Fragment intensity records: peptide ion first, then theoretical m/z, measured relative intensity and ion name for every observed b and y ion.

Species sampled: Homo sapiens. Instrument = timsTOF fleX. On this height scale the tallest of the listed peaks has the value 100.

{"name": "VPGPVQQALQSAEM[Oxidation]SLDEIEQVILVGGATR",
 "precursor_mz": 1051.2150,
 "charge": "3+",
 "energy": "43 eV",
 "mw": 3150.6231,
 "ms2": [[276.167,39,"y2"],[347.204,22,"y3"],[404.225,11,"y4"],[450.271,18,"b5"],[461.247,35,"y5"],[560.315,54,"y6"],[571.830,13,"y11 2+"],[578.330,14,"b6"],[673.399,100,"y7"],[706.388,21,"b7"],[777.425,8,"b8"],[786.483,77,"y8"],[885.552,22,"y9"],[890.509,30,"b9"],[1013.610,18,"y10"],[1018.568,31,"b10"],[1105.600,4,"b11"],[1142.653,38,"y11"],[1176.637,32,"b12"],[1255.737,8,"y12"],[1287.658,7,"y24 2+"],[1305.680,7,"b13"],[1384.779,4,"y13"],[1452.715,3,"b14"],[1499.806,16,"y14"]]}

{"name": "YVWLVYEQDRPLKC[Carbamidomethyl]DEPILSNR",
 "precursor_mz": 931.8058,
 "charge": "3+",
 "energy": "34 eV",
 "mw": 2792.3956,
 "ms2": [[449.218,100,"b3"],[562.302,48,"b4"],[661.371,27,"b5"],[699.415,45,"y6"],[828.457,64,"y7"],[983.480,67,"b15 2+"],[985.492,62,"y16 2+"],[1067.023,38,"y17 2+"],[1103.515,24,"y9"],[1266.139,66,"y20 2+"]]}

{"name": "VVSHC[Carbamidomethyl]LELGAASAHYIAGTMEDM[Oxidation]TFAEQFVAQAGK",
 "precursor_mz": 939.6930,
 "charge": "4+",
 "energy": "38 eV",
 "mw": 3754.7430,
 "ms2": [[403.230,50,"y4"],[474.267,60,"y5"],[573.336,53,"y6"],[648.833,69,"y12 2+"],[696.350,39,"b6"],[720.404,59,"y7"],[848.462,49,"y8"],[854.927,12,"b16 2+"],[890.446,53,"b17 2+"],[918.957,55,"b18 2+"],[977.505,12,"y9"],[1035.001,36,"b20 2+"],[1048.542,55,"y10"],[1099.522,48,"b21 2+"],[1157.036,53,"b22 2+"],[1231.062,100,"y22 2+"],[1390.130,52,"b26 2+"]]}

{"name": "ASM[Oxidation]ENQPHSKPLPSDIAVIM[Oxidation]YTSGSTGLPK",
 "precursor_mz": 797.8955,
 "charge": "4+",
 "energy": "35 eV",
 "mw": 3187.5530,
 "ms2": [[659.372,42,"y7"],[677.256,89,"b6"],[746.404,35,"y8"],[760.862,85,"b14 2+"],[847.452,37,"y9"],[910.436,28,"b17 2+"],[959.970,89,"b18 2+"],[1010.515,47,"y10"],[1016.512,100,"b19 2+"]]}

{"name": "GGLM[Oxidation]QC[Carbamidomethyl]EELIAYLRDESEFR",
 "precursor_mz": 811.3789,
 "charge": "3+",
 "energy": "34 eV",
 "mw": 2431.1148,
 "ms2": [[228.134,75,"b3"],[322.187,62,"y2"],[375.170,28,"b4"],[503.228,62,"b5"],[526.262,47,"y8 2+"],[607.794,80,"y9 2+"],[643.312,100,"y10 2+"],[663.259,58,"b6"],[667.305,58,"y5"],[699.854,78,"y11 2+"],[756.396,99,"y12 2+"],[792.302,83,"b7"],[820.918,100,"y13 2+"],[885.439,75,"y14 2+"],[921.344,86,"b8"],[965.454,93,"y15 2+"],[1029.484,86,"y16 2+"],[1103.001,88,"y17 2+"],[1218.549,63,"b11"]]}

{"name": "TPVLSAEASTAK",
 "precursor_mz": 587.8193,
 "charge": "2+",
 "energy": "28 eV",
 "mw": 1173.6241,
 "ms2": [[319.198,79,"y3"],[411.260,20,"b4"],[477.267,66,"y5"],[498.292,27,"b5"],[569.329,54,"b6"],[606.309,51,"y6"],[677.346,81,"y7"],[764.378,66,"y8"],[877.463,100,"y9"],[976.531,46,"y10"],[1073.584,50,"y11"]]}

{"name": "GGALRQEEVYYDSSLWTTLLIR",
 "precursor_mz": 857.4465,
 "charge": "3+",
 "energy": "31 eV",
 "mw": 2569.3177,
 "ms2": [[288.203,39,"y2"],[401.287,41,"y3"],[451.777,68,"y7 2+"],[470.746,45,"b9 2+"],[514.371,36,"y4"],[552.278,81,"b10 2+"],[583.331,31,"b6"],[595.351,38,"y10 2+"],[615.419,45,"y5"],[633.809,49,"b11 2+"],[652.864,40,"y11 2+"],[691.323,73,"b12 2+"],[716.466,83,"y6"],[734.396,57,"y12 2+"],[734.839,25,"b13 2+"],[778.355,73,"b14 2+"],[815.927,22,"y13 2+"],[834.897,42,"b15 2+"],[841.416,21,"b8"],[902.546,100,"y7"],[927.936,64,"b16 2+"],[940.485,42,"b9"],[978.460,42,"b17 2+"],[1015.630,30,"y8"],[1028.984,39,"b18 2+"],[1058.533,42,"y17 2+"],[1085.526,56,"b19 2+"],[1102.662,60,"y9"],[1103.548,33,"b10"],[1142.068,46,"b20 2+"],[1189.694,14,"y10"],[1198.610,48,"b21 2+"],[1304.721,23,"y11"],[1467.784,7,"y12"],[1555.702,17,"b14"]]}

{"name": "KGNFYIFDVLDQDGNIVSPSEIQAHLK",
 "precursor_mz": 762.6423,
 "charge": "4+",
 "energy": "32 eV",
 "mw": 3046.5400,
 "ms2": [[447.235,35,"b4"],[468.293,22,"y4"],[493.243,28,"b8 2+"],[511.785,37,"y9 2+"],[542.777,7,"b9 2+"],[555.301,52,"y10 2+"],[596.352,35,"y5"],[599.319,73,"b10 2+"],[604.835,58,"y11 2+"],[610.298,41,"b5"],[656.832,44,"b11 2+"],[661.377,85,"y12 2+"],[709.436,21,"y6"],[718.399,46,"y13 2+"],[723.382,69,"b6"],[746.910,33,"y14 2+"],[778.375,39,"b13 2+"],[804.423,57,"y15 2+"],[838.478,9,"y7"],[863.907,26,"b15 2+"],[868.452,53,"y16 2+"],[870.451,29,"b7"],[920.449,46,"b16 2+"],[925.510,22,"y8"],[925.966,100,"y17 2+"],[969.983,47,"b17 2+"],[982.508,45,"y18 2+"],[985.478,29,"b8"],[1022.563,40,"y9"],[1084.546,31,"b9"],[1089.556,17,"y20 2+"],[1109.595,24,"y10"],[1170.063,7,"b21 2+"],[1197.630,7,"b10"],[1208.663,57,"y11"],[1219.632,7,"y22 2+"],[1312.657,8,"b11"],[1321.747,26,"y12"],[1435.790,20,"y13"],[1440.716,15,"b12"]]}

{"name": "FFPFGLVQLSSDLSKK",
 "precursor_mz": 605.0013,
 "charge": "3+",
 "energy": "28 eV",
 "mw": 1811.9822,
 "ms2": [[295.144,50,"b2"],[362.240,17,"y3"],[439.253,42,"y8 2+"],[590.351,31,"y5"],[637.869,31,"y12 2+"],[677.383,23,"y6"],[709.371,26,"b6"],[711.404,42,"y13 2+"],[759.930,100,"y14 2+"],[764.415,50,"y7"],[877.499,36,"y8"],[1005.557,45,"y9"],[1104.626,30,"y10"]]}

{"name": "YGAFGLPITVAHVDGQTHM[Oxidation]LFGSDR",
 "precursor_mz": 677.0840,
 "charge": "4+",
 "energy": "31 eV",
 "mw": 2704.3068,
 "ms2": [[434.199,49,"y4"],[439.198,44,"b4"],[489.727,60,"y8 2+"],[609.303,9,"b6"],[632.791,88,"y11 2+"],[690.304,11,"y12 2+"],[694.352,46,"y6"],[808.368,100,"y14 2+"],[841.387,12,"y7"],[843.886,92,"y15 2+"],[864.441,51,"b17 2+"],[893.420,47,"y16 2+"],[943.944,53,"y17 2+"],[1000.486,35,"y18 2+"],[1049.013,40,"y19 2+"],[1136.565,39,"b21 2+"]]}

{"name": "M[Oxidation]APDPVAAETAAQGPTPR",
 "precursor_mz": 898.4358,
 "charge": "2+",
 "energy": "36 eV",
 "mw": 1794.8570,
 "ms2": [[373.219,62,"y3"],[431.159,40,"b4"],[698.318,38,"b7"],[726.389,70,"y7"],[769.355,26,"b8"],[797.426,63,"y8"],[898.398,44,"b9"],[898.474,57,"y9"],[999.445,100,"b10"]]}

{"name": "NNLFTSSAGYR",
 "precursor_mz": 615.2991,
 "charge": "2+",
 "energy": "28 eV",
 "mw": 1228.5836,
 "ms2": [[229.093,14,"b2"],[342.177,11,"b3"],[395.204,15,"y3"],[466.241,14,"y4"],[489.246,10,"b4"],[553.273,19,"y5"],[590.293,10,"b5"],[640.305,33,"y6"],[741.353,69,"y7"],[835.394,6,"b8"],[888.421,100,"y8"],[1001.505,24,"y9"],[1115.548,4,"y10"]]}

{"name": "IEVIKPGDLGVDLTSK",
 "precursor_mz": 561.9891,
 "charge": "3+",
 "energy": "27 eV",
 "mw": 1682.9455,
 "ms2": [[243.134,21,"b2"],[335.193,33,"y3"],[342.202,32,"b3"],[448.277,34,"y4"],[551.293,41,"y11 2+"],[561.332,64,"b11 2+"],[563.304,21,"y5"],[615.340,44,"y12 2+"],[618.845,14,"b12 2+"],[662.372,29,"y6"],[671.882,41,"y13 2+"],[719.393,43,"y7"],[721.417,100,"y14 2+"],[785.938,89,"y15 2+"],[852.483,23,"b8"],[965.567,6,"b9"],[1022.588,18,"b10"],[1101.579,50,"y11"],[1229.674,22,"y12"]]}